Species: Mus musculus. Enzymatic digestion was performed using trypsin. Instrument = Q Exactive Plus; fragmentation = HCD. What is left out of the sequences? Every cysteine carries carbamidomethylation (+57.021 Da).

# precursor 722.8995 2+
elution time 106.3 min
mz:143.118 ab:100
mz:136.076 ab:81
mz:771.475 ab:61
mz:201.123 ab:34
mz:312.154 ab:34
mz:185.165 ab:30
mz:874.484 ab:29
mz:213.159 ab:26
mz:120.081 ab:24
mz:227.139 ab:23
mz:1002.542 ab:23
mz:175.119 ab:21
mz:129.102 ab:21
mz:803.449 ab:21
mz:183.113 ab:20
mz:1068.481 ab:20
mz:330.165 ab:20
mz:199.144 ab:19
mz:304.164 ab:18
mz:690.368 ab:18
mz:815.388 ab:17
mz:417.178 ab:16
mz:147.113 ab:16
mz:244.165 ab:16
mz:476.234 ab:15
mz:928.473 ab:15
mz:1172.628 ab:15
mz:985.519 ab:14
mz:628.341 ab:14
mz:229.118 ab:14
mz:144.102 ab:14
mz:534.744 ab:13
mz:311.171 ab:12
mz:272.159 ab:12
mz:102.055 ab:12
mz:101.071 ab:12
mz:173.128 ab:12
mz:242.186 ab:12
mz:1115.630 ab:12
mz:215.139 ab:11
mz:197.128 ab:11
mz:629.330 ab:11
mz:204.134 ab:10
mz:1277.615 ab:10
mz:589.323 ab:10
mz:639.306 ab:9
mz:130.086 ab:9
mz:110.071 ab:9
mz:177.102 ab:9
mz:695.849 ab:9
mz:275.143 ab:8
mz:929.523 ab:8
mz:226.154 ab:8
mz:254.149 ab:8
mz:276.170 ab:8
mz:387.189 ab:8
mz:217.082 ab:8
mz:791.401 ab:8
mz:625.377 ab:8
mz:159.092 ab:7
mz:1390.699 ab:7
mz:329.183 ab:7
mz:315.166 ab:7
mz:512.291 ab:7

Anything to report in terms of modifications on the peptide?
No reportable modification.

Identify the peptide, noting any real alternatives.
LSEIQALTLAEEK
How sure: 99%

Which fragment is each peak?
101.07 → imm Q
102.06 → imm E
129.10 → y1-H2O
130.09 → y1-NH3
147.11 → y1
173.13 → a2
183.11 → b2-H2O
201.12 → b2
312.15 → b3-H2O
330.17 → b3
387.19 → y3-H2O
476.23 → y4
589.32 → y5
690.37 → y6
803.45 → y7
874.48 → y8
985.52 → y9-NH3
1002.54 → y9
1115.63 → y10

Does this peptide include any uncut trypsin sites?
No.